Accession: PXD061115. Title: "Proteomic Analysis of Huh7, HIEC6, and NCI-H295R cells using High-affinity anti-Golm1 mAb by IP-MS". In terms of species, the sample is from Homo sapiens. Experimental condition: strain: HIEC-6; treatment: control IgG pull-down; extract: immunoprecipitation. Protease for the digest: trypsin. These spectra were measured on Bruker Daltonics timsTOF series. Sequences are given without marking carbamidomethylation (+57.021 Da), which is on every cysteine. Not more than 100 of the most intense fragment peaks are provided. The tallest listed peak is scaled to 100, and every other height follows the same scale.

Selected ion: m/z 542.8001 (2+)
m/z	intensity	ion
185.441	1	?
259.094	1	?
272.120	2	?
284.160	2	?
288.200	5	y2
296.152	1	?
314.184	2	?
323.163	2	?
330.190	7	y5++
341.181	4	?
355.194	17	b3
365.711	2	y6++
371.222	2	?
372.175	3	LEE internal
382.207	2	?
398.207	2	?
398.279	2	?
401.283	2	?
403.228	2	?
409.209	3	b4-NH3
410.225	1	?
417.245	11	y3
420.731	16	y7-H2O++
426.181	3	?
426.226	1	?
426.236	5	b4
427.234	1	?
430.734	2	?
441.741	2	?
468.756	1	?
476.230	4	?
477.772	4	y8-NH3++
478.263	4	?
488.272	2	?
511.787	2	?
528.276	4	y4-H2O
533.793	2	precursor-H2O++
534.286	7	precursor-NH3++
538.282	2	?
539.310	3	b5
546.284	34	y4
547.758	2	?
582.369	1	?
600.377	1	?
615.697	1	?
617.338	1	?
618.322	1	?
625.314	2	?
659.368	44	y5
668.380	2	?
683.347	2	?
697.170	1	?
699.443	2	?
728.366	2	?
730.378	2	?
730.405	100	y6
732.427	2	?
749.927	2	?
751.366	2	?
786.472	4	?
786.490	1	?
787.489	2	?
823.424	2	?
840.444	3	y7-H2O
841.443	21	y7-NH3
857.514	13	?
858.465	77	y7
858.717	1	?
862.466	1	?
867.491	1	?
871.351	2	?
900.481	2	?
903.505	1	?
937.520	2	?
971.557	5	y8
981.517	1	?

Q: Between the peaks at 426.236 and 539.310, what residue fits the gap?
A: For a gap of 113.074, the match is leucine or isoleucine (L/I), with residue mass 113.084.

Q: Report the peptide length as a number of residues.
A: Residue count: 9.

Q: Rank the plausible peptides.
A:
1. [Acetyl]-ALQALEELR | 85%

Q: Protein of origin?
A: Plectin (PLEC, Q15149), residues 1671 to 1679.

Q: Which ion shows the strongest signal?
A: At m/z 730.405 the ion is y6, which denotes the last 6 residues (ALEELR), charge 1+.